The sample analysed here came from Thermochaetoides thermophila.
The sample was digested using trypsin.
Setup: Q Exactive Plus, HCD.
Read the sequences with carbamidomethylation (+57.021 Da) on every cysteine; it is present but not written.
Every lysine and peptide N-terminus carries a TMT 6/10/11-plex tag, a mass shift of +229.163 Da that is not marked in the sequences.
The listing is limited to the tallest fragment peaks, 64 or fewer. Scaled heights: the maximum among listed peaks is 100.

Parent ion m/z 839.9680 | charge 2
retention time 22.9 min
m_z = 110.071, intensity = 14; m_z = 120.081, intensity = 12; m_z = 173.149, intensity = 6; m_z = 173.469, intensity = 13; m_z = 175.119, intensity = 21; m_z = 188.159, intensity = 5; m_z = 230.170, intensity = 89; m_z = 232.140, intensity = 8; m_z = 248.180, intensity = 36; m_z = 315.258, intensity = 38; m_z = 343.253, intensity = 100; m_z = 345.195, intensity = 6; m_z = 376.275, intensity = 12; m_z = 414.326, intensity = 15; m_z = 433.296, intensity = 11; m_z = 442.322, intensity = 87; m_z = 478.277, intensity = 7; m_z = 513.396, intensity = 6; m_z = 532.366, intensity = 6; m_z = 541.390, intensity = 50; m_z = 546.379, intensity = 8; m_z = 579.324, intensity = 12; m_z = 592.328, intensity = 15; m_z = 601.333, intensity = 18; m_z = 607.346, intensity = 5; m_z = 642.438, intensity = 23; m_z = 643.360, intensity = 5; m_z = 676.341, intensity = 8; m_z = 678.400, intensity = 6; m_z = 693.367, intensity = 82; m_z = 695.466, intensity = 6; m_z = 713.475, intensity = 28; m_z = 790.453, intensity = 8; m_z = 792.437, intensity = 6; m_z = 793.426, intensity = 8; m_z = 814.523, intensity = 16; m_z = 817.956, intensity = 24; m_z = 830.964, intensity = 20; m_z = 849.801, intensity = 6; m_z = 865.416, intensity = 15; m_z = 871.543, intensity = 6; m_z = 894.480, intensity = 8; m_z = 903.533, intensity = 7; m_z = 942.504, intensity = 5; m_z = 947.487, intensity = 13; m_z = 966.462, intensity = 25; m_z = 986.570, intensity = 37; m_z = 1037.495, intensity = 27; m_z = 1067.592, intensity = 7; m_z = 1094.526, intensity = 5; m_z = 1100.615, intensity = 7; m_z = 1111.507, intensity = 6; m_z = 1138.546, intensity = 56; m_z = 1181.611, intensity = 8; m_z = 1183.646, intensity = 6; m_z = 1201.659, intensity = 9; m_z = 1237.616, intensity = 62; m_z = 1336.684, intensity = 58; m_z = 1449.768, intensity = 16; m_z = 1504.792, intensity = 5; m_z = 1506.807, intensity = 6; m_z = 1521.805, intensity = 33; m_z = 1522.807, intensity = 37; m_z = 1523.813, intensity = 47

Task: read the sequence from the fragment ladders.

The precursor at m/z 839.9680, charge 2+, has a neutral mass of 1677.921 Da.

Reading from the C-terminal end, the y series starts at water plus a proton (19.018):
y1 175.119: +156.101 = R
y2 232.140: +57.021 = G
y4 478.277: +246.137 = possibly F + V
y5 579.324: +101.047 = T
y6 693.367: +114.043 = N
y8 865.416: +172.049 = possibly D + G
y9 966.462: +101.046 = T
y10 1037.495: +71.033 = A
y11 1138.546: +101.051 = T
y12 1237.616: +99.070 = V
y13 1336.684: +99.068 = V
From the final y ion to the whole peptide (MH+): 342.24 = L/I with the terminal +229.16

b ions: N-terminus first, starting mass one proton (1.007):
b1 343.253: +342.246 = L/I with the terminal +229.16
b2 442.322: +99.069 = V
b3 541.390: +99.068 = V
b4 642.438: +101.048 = T
b5 713.475: +71.037 = A
b6 814.523: +101.048 = T
b7 871.543: +57.020 = G
b8 986.570: +115.027 = D
b9 1100.615: +114.045 = N
b10 1201.659: +101.044 = T

These singly charged ions give only part of the sequence: LVVTATGDNT(246.137 Da)GR. Read L as L or I.

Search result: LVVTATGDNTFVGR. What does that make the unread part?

FV weighs 246.137, for the gap of 246.137.
Its calculated mass is 1677.925 Da, and the precursor gives 1677.921.

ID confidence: 99%
Fragment matches: imm. F (120.081); y1 (175.119); intact tag (230.170); y2 (232.140); a1 (315.258); b1 (343.253); a2 (414.326); b2 (442.322); y4 (478.277); a3 (513.396); b3 (541.390); y5 (579.324); b4 (642.438); y6-17 (676.341); y6 (693.367); b5-18 (695.466); b5 (713.475); b6 (814.523); parent-18^2+ (830.964); y8 (865.416); b7 (871.543); y9 (966.462); b8 (986.570); y10 (1037.495); b9 (1100.615); y11 (1138.546); b10-18 (1183.646); b10 (1201.659); y12 (1237.616); y13 (1336.684)